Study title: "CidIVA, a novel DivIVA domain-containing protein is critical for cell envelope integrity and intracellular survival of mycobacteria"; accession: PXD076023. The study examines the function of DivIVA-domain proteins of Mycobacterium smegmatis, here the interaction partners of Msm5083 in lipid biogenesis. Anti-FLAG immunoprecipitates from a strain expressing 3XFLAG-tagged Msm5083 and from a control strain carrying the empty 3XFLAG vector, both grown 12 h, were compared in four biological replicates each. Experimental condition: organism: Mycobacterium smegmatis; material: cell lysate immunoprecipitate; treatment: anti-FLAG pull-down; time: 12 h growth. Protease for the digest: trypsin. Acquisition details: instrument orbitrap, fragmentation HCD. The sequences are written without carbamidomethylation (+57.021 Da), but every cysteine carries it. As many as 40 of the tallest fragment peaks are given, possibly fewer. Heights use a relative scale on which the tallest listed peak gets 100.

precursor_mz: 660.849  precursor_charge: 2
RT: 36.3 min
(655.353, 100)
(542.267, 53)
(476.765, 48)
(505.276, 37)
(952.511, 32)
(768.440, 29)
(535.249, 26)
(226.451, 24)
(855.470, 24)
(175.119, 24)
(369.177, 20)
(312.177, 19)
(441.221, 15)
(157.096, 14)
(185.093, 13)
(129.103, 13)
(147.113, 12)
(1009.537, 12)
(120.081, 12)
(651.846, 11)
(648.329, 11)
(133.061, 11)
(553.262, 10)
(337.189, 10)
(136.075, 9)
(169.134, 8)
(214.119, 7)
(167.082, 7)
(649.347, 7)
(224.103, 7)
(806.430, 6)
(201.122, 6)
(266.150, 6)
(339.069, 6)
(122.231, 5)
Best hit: [-17.0265]-QSLGPSIITEHR - 0.99
Calculated monoisotopic mass: 1319.6834 Da
Intensity explained: 70%
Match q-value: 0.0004
Order not fixed by the main ion series: Q1-L3
Peak labels: 655.353 y_5, 542.267 y_4, 476.765 y_8^2, 505.276 y_9^2, 768.440 y_6, 535.249 b_6-H2O, 855.470 y_7, 175.119 y_1, 369.177 b_4, 312.177 y_2, 441.221 y_3, 157.096 internal PS-CO, 185.093 internal PS, 651.846 precursor-H2O^2, 553.262 b_6, 167.082 internal PS-H2O, 201.122 internal SL